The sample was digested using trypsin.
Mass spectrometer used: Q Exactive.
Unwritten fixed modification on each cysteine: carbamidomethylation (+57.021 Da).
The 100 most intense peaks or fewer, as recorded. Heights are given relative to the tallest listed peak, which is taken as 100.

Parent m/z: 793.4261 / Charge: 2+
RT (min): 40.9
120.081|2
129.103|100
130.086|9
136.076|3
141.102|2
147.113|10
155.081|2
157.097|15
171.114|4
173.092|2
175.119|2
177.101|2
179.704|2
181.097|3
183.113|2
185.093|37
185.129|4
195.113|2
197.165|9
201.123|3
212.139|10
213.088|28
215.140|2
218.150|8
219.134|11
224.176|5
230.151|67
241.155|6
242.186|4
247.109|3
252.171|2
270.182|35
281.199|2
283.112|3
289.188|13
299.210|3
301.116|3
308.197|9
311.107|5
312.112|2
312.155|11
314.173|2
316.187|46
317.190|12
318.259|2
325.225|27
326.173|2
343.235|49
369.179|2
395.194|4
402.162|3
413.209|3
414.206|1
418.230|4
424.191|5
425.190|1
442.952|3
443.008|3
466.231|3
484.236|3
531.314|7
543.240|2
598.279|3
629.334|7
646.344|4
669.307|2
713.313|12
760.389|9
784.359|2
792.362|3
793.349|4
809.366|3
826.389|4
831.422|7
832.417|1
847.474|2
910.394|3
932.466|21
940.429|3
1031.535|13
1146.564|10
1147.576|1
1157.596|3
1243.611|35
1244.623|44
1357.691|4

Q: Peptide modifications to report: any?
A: None to report.

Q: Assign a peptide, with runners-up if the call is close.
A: TKLPDVTANDLEAAK
Reliability: secure
Alternatives: none

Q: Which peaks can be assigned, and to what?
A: {"129.103": "y1-18", "130.086": "y1-17", "147.113": "y1", "201.123": "y2-17", "212.139": "b2-18", "218.150": "y2", "230.151": "b2", "289.188": "y3", "301.116": "internal AND", "312.155": "internal PDV", "314.173": "internal LEA", "325.225": "b3-18", "326.173": "internal LPD", "343.235": "b3", "402.162": "internal TAND", "418.230": "y4", "531.314": "y5", "646.344": "y6", "760.389": "y7", "831.422": "y8", "932.466": "y9", "1031.535": "y10", "1146.564": "y11", "1147.576": "y11+i", "1243.611": "y12", "1244.623": "y12+i"}

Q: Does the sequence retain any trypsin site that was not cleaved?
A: Count: 1. Location: after K2.

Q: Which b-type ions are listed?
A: b2 and b3.